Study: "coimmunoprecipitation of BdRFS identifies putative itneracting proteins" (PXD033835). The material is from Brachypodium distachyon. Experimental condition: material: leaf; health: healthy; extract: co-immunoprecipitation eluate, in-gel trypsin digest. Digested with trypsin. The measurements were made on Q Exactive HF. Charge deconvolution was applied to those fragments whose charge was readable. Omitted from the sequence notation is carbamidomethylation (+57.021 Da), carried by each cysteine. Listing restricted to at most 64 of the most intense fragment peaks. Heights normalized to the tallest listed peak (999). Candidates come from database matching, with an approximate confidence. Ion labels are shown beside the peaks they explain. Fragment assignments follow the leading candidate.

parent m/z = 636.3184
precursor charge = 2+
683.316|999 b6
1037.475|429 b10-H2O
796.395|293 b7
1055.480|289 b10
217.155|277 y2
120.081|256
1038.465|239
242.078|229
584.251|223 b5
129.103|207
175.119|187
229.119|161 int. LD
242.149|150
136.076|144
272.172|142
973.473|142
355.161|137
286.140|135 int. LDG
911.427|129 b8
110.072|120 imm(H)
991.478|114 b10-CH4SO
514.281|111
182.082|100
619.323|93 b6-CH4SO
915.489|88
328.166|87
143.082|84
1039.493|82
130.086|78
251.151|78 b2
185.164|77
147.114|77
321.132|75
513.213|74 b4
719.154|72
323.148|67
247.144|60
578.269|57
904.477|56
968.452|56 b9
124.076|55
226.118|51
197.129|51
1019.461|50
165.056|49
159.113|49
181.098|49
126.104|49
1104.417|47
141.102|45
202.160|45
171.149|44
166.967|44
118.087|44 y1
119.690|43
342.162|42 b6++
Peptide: HLDM[+15.9949]AVLDGSVV (confidence 98%)
Elemental formula: C54H90N14O19S | Monoisotopic mass: 1270.6227 Da | Share of listed intensity explained: 49% | Cleavages seen: 9 of 11 | Taxon: Brachypodium distachyon | Precursor neutral mass: 1270.622 Da | Termini: one end was not made by the enzyme